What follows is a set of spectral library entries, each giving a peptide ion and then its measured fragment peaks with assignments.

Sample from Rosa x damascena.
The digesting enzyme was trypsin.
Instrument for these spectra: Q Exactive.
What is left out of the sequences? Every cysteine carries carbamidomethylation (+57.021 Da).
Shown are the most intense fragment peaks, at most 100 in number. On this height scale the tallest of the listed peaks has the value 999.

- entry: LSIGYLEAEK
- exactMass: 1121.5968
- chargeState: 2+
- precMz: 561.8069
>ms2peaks
101.071: 42
102.056: 193 <imm E>
110.072: 151
110.394: 30
112.087: 31
115.022: 61
117.103: 46
119.086: 37
120.081: 430
127.087: 48
129.103: 303 <y1-H2O+>
130.087: 33 <y1-NH3+>
133.043: 53
133.086: 71
135.081: 46
136.076: 474 <imm Y>
143.118: 51
147.113: 159 <y1+>
155.082: 39
157.134: 63
159.092: 51
160.043: 128
162.051: 43
162.115: 43
171.077: 57
173.129: 250 <a2+>
175.119: 281
176.021: 43
178.054: 275
183.114: 74 <b2-H2O+>
185.166: 40
197.105: 56
197.128: 36
200.139: 54
201.123: 176 <b2+>
210.026: 314
214.130: 66
215.140: 44
218.151: 69
227.249: 56
228.135: 324
232.007: 61
232.142: 35
258.145: 68 <y2-H2O+>
260.042: 70
263.093: 38
263.127: 275
264.121: 280
264.155: 44
273.157: 34
276.155: 34 <y2+>
292.192: 81
321.131: 999
337.095: 72
347.195: 50 <y3+>
355.105: 125
369.051: 42
383.103: 45
400.090: 34
401.096: 43
431.724: 36
454.751: 45
476.232: 57 <y4+>
497.250: 56
503.122: 155
528.288: 51
543.275: 42
553.891: 52
579.972: 43
589.310: 50 <y5+>
648.230: 66
654.338: 61
720.402: 47
752.383: 56 <y6+>
775.422: 41
795.476: 276
796.470: 48
809.403: 491 <y7+>
835.462: 52
879.719: 40
894.538: 54
908.505: 246
922.477: 135 <y8+>
1009.508: 170 <y9+>
$$$$
How sure: secure, 99%

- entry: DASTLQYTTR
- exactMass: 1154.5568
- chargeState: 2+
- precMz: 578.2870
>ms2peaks
101.072: 18 <imm Q>
116.071: 23
141.066: 86
143.082: 77
159.077: 803 <a2+>
159.090: 18
161.092: 32 <internal-ST-CO>
162.044: 23
171.077: 111 <internal-ST-H2O>
175.119: 128 <y1+>
187.071: 609 <b2+>
187.144: 86 <internal-TL-CO>
189.088: 74 <internal-ST>
189.163: 15
215.138: 21 <internal-TL>
227.067: 26
228.098: 17
229.082: 33
238.083: 19
238.155: 32
242.150: 23 <internal-LQ>
255.133: 21
256.092: 186 <b3-H2O+>
274.103: 117 <b3+>
276.168: 86 <y2+>
284.161: 84
312.118: 15
325.667: 28 <y5-H2O++>
329.145: 22
335.055: 15
339.130: 187
342.166: 18
357.140: 256 <b4-H2O+>
377.214: 227 <y3+>
382.699: 26 <y6-NH3++>
391.210: 22 <y6++>
394.209: 31
424.218: 20
432.734: 37 <y7-H2O++>
452.214: 18
467.243: 21
467.740: 28
470.226: 59 <b5-H2O+>
488.237: 17 <b5+>
523.250: 30 <y4-NH3+>
540.278: 693 <y4+>
551.273: 23
624.303: 20
648.157: 22
650.326: 80 <y5-H2O+>
651.310: 148 <y5-NH3+>
653.339: 17
668.336: 999 <y5+>
764.388: 25 <y6-NH3+>
781.421: 768 <y6+>
882.468: 478 <y7+>
933.472: 159
951.485: 67 <y8-H2O+>
969.321: 22
969.500: 508 <y8+>
1194.457: 20
$$$$
How sure: secure, 99%

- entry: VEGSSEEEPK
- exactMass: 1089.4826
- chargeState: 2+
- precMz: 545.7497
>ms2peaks
102.055: 83 <imm E>
110.072: 118
122.071: 42
129.102: 198 <y1-H2O+>
133.826: 31
136.075: 64
139.647: 33
147.113: 31 <y1+>
150.066: 41
162.032: 76
162.093: 60
167.093: 285
199.072: 49
201.124: 777 <a2+>
226.898: 45
229.119: 470 <b2+>
244.166: 427 <y2+>
249.098: 48
296.135: 62
324.130: 82
355.198: 66 <y3-H2O+>
373.204: 40 <y3+>
424.039: 45
453.512: 41
462.176: 55
463.225: 49
467.839: 42
468.188: 39
470.856: 47
490.738: 66
491.230: 46
502.247: 68 <y4+>
513.246: 201
522.730: 64
528.243: 39
553.843: 47
569.014: 39
642.240: 35
648.161: 48
701.352: 46
702.357: 75
718.326: 57 <y6+>
766.356: 80
805.356: 59 <y7+>
844.360: 42 <y8-H2O+>
862.378: 999 <y8+>
895.387: 45
991.425: 310 <y9+>
1076.452: 38
$$$$
How sure: secure, 99%

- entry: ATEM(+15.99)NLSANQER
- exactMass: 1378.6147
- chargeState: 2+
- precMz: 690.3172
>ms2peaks
101.097: 25
102.055: 46 <imm E>
110.072: 51
115.685: 26
129.539: 24
134.366: 25
138.055: 31
145.097: 36 <a2+>
155.082: 62 <b2-H2O+>
162.035: 38
162.093: 24
173.093: 41 <b2+>
175.119: 150 <y1+>
178.054: 182
181.061: 99
187.108: 38
198.088: 113
210.026: 58
227.308: 34
227.821: 27
242.399: 26
256.131: 25
259.076: 41 <internal-EM(+15.99)-H2O>
262.087: 33 <internal-M(+15.99)N>
277.084: 41 <internal-EM(+15.99)>
284.125: 130 <b3-H2O+>
302.136: 28 <b3+>
304.162: 52 <y2+>
326.145: 32
338.182: 100
373.118: 42
432.221: 47 <y3+>
456.514: 28
531.229: 30 <y9-NH3++>
546.263: 149 <y4+>
574.702: 36
595.218: 42
596.213: 51
604.220: 103
604.713: 53
613.228: 60
617.299: 267 <y5+>
619.279: 37
632.115: 37
648.118: 36
704.332: 999 <y6+>
817.420: 234 <y7+>
931.464: 259 <y8+>
1014.489: 60
1078.482: 99 <y9+>
1166.510: 30
$$$$
How sure: secure, 99%

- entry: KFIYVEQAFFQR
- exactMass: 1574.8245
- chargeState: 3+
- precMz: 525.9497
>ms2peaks
100.113: 29
101.072: 304 <imm Q>
102.055: 379 <imm E>
110.072: 109
112.088: 36 <imm R-NH3>
116.071: 29
120.081: 999 <imm F>
120.089: 44
122.082: 30
129.066: 150
129.103: 317
130.050: 54
130.087: 108
136.076: 390 <imm Y>
140.144: 84
147.113: 97
157.061: 44
157.134: 29
159.092: 48
162.050: 43
165.103: 28
171.114: 37
172.110: 28
173.130: 36
175.071: 28
175.119: 347 <y1+>
183.150: 51
187.108: 57
187.145: 39
191.118: 44
195.077: 31
195.138: 32
197.130: 35
199.182: 128
200.630: 29
201.124: 100 <internal-VE-CO>
203.068: 39
212.105: 40
213.087: 44
216.101: 27
227.176: 32
227.345: 47
229.120: 55 <internal-VE>
233.167: 32 <internal-FI-CO>
235.146: 59 <internal-YV-CO>
240.099: 141 <internal-EQ-H2O>
242.150: 30
244.093: 45
247.145: 43
251.088: 28
258.108: 33 <internal-EQ>
261.159: 29 <internal-FI>
263.140: 39 <internal-YV>
267.153: 36
268.142: 33
286.153: 103 <y2-NH3+>
299.161: 29 <y4++>
303.179: 186 <y2+>
311.136: 46
335.063: 28
347.172: 35 <internal-QAF>
347.654: 29
371.247: 40 <b3-H2O+>
389.257: 136 <b3+>
389.706: 97
394.214: 32
433.221: 52 <y3-NH3+>
435.273: 35
439.504: 27
450.246: 672 <y3+>
474.201: 32
488.711: 35
505.271: 36
523.290: 30 <internal-FIYV>
548.359: 35
552.317: 304 <b4+>
553.328: 35
579.319: 40
597.315: 729 <y4+>
603.618: 32
623.391: 38 <a5+>
648.226: 46
651.388: 406 <b5+>
668.353: 685 <y5+>
688.313: 29
692.413: 34
693.414: 107
752.428: 31
776.424: 112
779.388: 146 <y6-NH3+>
780.424: 193 <b6+>
783.390: 31
796.414: 253 <y6+>
797.435: 51
835.448: 35
890.431: 51
908.464: 110
925.454: 47 <y7+>
979.529: 32 <b8+>
980.517: 43
$$$$
How sure: secure, 99%